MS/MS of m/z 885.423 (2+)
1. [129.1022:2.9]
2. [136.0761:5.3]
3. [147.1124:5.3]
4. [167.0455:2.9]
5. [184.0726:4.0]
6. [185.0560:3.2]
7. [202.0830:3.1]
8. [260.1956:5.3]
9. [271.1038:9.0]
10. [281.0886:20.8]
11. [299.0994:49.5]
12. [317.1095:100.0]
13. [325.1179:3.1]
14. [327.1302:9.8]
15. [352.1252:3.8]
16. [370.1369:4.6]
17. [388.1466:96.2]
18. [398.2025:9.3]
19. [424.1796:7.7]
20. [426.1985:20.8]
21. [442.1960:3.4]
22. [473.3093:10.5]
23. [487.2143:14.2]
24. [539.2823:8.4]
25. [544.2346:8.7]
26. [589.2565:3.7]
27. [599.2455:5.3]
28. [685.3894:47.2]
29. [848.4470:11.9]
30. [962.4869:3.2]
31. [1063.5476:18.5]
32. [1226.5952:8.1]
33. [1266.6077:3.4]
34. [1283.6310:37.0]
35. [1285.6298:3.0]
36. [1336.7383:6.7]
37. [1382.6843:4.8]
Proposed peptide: (+27.99)-SSNAVGYTNYPDNVIK
ID confidence: 80%
Competing matches: SS(+27.99)NAVGYTNYPDNVIK [5%]; S(+27.99)SNAVGYTNYPDNVIK [5%]
Too few site-determining ions to place the modification firmly.
Protein match: Pyruvate carboxylase (pyc, Q9KWU4)
Position in protein: 616-631
Precursor neutral mass: 1768.831 Da
Ions assigned for the first candidate:
| m/z | ion |
|---|---|
| 147.1124 | y1 |
| 260.1956 | y2 |
| 473.3093 | y4 |
| 685.3894 | y6 |
| 848.4470 | y7 |
| 962.4869 | y8 |
| 1063.5476 | y9 |
| 1226.5952 | y10 |
| 1283.6310 | y11 |
| 1382.6843 | y12 |
| 317.1095 | b3 |
| 388.1466 | b4 |
| 487.2143 | b5 |
| 544.2346 | b6 |
| 129.1022 | y1-H2O |
| 1266.6077 | y11-NH3 |
| 185.0560 | b2-H2O |
| 299.0994 | b3-H2O |
| 370.1369 | b4-H2O |
| 184.0726 | int(SN-H2O) |
| 202.0830 | int(SN) |
| 327.1302 | int(PDN) |
| 426.1985 | int(PDNV) |
| 539.2823 | int(PDNVI) |
| 136.0761 | imm(Y) |

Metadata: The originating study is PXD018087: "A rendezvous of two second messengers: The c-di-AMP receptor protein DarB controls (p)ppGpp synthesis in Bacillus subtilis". Sample: Bacillus subtilis subsp. subtilis str. 168. Sample conditions: strain: 168; material: affinity pull-down eluate; extract: SDS-PAGE gel band, in-gel trypsin digest. Proteins were proteolysed with trypsin. MS/MS fragmentation: HCD.